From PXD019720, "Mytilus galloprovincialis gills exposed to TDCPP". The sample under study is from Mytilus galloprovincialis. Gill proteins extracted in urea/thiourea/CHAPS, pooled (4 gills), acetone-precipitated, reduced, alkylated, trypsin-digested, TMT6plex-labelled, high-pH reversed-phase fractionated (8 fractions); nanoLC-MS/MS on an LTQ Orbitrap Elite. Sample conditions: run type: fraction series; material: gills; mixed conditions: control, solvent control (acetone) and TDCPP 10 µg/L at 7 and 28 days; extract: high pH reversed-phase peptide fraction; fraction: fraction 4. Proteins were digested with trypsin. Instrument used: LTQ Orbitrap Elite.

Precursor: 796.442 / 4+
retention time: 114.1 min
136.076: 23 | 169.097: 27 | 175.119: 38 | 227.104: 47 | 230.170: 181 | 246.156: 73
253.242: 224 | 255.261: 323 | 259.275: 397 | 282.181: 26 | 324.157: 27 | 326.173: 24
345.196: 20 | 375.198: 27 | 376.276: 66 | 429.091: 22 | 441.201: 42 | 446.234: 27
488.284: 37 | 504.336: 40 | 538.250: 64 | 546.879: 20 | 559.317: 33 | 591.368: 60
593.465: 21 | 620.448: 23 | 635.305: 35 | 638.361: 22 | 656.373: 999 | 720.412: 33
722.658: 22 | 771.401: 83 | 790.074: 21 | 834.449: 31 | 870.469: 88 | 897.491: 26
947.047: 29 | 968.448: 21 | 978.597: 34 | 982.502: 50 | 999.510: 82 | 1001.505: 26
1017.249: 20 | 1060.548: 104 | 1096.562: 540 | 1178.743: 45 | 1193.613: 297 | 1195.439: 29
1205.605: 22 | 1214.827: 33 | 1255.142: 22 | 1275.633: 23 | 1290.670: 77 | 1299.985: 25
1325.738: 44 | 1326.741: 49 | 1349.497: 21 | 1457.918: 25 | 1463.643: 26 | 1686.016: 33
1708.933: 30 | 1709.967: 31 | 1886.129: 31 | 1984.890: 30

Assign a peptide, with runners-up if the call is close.
[TMT6plex]-DIYK[TMT6plex]K[TMT6plex]PTTEEPPPEVDPAIEAR (0.99)

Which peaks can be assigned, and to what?
136.076	imm. Y
169.097	internal PA
175.119	y1
227.104	internal EP
230.170	cleaved tag
246.156	y2
282.181	internal PAI
324.157	internal EPP
326.173	internal PEV
345.196	b1
375.198	y3
441.201	internal PEVD
488.284	y4
538.250	internal PPEVD
559.317	y5
635.305	internal PPPEVD
638.361	y6-H2O
656.373	y6
771.401	y7
870.469	y8
947.047	b10++
978.597	b4
999.510	y9
1096.562	y10
1193.613	y11
1290.670	y12

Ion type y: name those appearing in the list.
y1, y2, y3, y4, y5, y6, y7, y8, y9, y10, y11 and y12.

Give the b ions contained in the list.
b1, b4 and b10.

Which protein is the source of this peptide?
Protein OS9-like domain-containing protein (AM593_01841, A0A3L5TTK8), residues 117 to 138.

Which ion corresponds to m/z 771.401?
The peak at m/z 771.401 is y7: the last 7 residues (DPAIEAR), charge 1+.